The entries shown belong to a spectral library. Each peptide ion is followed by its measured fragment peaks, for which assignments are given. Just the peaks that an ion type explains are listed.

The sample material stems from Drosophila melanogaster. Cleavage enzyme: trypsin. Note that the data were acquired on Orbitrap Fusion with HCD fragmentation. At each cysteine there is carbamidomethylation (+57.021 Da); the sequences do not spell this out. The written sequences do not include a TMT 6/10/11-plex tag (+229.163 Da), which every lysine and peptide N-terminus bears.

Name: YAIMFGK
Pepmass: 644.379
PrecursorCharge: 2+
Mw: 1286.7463
peaks:
  - [120.081, 95, "imm F"]
  - [136.076, 104, "imm Y"]
  - [230.169, 1000, "cleaved tag"]
  - [365.238, 202, "a1"]
  - [376.276, 145, "y1"]
  - [393.233, 343, "b1"]
  - [433.297, 197, "y2"]
  - [436.277, 101, "a2"]
  - [464.271, 556, "b2"]
  - [549.358, 98, "a3"]
  - [577.354, 363, "b3"]
  - [580.365, 258, "y3"]
  - [708.393, 196, "b4"]
  - [711.404, 309, "y4"]
  - [895.524, 156, "y6"]
Match probability: 0.99